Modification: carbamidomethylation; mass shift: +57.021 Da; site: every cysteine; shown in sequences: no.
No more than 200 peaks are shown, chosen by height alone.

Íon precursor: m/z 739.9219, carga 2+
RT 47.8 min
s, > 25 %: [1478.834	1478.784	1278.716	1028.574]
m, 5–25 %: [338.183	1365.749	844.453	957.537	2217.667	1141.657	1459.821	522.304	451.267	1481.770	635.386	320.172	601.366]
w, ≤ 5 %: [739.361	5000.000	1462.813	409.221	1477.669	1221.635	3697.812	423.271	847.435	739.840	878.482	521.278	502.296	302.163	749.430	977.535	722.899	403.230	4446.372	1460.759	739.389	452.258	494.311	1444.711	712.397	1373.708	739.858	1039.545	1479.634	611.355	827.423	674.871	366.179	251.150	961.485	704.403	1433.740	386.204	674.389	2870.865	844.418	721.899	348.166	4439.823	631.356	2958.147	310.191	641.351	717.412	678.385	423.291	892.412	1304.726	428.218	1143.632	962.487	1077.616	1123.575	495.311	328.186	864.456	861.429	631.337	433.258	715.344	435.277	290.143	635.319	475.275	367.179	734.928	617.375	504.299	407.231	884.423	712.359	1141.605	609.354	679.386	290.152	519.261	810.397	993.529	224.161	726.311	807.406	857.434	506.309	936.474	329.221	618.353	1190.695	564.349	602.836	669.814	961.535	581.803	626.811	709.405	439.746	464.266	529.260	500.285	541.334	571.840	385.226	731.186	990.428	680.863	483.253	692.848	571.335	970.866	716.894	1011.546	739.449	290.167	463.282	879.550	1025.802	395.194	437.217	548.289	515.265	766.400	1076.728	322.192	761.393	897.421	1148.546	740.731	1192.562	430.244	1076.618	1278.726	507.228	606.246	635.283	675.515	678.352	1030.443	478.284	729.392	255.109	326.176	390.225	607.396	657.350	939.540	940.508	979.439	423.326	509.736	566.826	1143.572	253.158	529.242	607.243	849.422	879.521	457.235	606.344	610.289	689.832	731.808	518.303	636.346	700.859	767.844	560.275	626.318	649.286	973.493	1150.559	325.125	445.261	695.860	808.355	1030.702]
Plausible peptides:
  ISHLALNEVVIDR, 0.99
Modified residues: none
Calculated monoisotopic mass: 1477.8253 Da
Explained intensity: 60%
Bonds covered: 12 of 12
Residues the ladder does not order: none
Fragment matches:
y2	290.14
y3	403.23
y4	502.30
y5	601.37
y7	844.45
y8	957.54
y9	1028.57
y10	1141.66
y10^2+	571.34
y11	1278.72
y12	1365.75
b3	338.18
b4	451.27
b5	522.30
b6	635.39
b7	749.43
b9	977.54
b10	1076.62
b12	1304.73
y3-NH3	386.20
y6-H2O	712.40
y7-NH3	827.42
y8-NH3	940.51
y9-NH3	1011.55
y12-NH3^2+	674.87
b3-H2O	320.17
b4-H2O	433.26
b6-H2O	617.38
a3	310.19
a4	423.27
a5	494.31
a6	607.40
precursor	1478.83
internal HL	251.15
internal EVV	328.19
internal SHLA	409.22
a5 M+1	495.31
y10^2+ M+1	571.84

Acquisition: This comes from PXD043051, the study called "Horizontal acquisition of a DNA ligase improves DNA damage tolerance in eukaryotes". The sample was sourced from Adineta vaga. Experimental condition: material: whole animal soluble protein extract. Digest: trypsin. Acquisition instrument: timsTOF Pro.